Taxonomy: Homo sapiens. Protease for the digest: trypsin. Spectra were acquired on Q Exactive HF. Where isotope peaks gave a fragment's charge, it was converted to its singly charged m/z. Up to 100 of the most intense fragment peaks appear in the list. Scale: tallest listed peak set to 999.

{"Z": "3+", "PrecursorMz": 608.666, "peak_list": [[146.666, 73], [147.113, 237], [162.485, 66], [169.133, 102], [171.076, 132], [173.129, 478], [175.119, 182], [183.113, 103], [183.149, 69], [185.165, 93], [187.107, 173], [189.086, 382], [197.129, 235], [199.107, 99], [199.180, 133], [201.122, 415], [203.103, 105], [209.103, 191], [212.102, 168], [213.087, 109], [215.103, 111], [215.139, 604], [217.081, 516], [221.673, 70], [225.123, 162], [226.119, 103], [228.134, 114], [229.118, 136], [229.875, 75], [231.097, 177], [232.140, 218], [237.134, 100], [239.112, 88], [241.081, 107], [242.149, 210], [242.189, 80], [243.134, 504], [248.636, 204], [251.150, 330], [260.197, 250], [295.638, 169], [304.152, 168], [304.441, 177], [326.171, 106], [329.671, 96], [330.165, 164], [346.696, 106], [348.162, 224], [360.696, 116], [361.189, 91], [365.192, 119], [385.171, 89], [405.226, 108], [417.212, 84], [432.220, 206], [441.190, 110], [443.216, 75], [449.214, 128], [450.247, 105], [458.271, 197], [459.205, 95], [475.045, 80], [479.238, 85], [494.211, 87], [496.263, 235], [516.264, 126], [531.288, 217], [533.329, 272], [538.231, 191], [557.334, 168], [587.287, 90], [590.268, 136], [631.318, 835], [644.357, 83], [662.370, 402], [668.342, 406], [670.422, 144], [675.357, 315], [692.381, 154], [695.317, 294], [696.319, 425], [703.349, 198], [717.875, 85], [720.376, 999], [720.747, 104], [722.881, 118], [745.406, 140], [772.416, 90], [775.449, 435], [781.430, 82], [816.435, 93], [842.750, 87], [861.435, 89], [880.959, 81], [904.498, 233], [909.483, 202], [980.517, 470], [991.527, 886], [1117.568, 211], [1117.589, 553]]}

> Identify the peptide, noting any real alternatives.
LHNNQLISELESSVIK - 0.99

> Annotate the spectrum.
y1 (147.11) | y4-NH3++ (215.14) | b2 (251.15) | y2 (260.20) | b5-NH3++ (295.64) | b5++ (304.15) | int(ISE) (330.17) | b3-NH3 (348.16) | b6++ (360.70) | b3 (365.19) | int(SELE) (459.21) | b4 (479.24) | int(HNNQ) (494.21) | y9++ (496.26) | b9-H2O++ (516.26) | y5 (533.33) | b5-NH3 (590.27) | y6-H2O (644.36) | y6 (662.37) | a6 (692.38) | b6-NH3 (703.35) | b6 (720.38) | y7 (775.45) | b7-NH3 (816.44) | y8 (904.50) | y9 (991.53)

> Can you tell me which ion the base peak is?
The peak at m/z 720.376 is b6: the first 6 residues (LHNNQL), charge 1+.

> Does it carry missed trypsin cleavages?
Zero.